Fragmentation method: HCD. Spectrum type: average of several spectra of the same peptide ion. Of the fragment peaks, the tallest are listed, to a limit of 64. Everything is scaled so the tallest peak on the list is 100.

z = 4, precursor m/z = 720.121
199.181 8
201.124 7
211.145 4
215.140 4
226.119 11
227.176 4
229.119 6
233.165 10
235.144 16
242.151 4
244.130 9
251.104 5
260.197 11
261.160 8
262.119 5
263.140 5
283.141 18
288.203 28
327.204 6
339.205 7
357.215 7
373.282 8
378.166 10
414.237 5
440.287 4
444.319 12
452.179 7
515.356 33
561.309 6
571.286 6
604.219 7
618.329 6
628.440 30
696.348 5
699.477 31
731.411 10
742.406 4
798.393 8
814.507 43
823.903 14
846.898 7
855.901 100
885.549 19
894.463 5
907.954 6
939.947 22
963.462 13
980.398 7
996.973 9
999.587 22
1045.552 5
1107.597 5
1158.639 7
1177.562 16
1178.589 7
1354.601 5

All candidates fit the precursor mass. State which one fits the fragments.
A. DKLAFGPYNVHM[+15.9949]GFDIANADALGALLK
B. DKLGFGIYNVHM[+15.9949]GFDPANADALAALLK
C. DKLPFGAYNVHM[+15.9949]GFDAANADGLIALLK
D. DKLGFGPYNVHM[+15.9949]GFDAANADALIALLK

B, sequence DKLGFGIYNVHM[+15.9949]GFDPANADALAALLK.

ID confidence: 99%
Fragment matches: 199.181 = internal LL-CO, 226.119 = b2-H2O, 227.176 = internal LL, 244.130 = b2, 260.197 = y2, 262.119 = internal GFG, 283.141 = internal PAN, 327.204 = internal ALAA, 339.205 = b3-H2O, 357.215 = b3, 373.282 = y3, 414.237 = b4, 444.319 = y4, 515.356 = y5, 561.309 = b5, 618.329 = b6, 628.440 = y6, 696.348 = b12(2+), 699.477 = y7, 731.411 = b7, 798.393 = b14(2+), 814.507 = y8, 846.898 = b15-H2O(2+), 855.901 = b15(2+), 885.549 = y9, 894.463 = b8, 939.947 = b17(2+), 996.973 = b18(2+), 999.587 = y10, 1107.597 = b10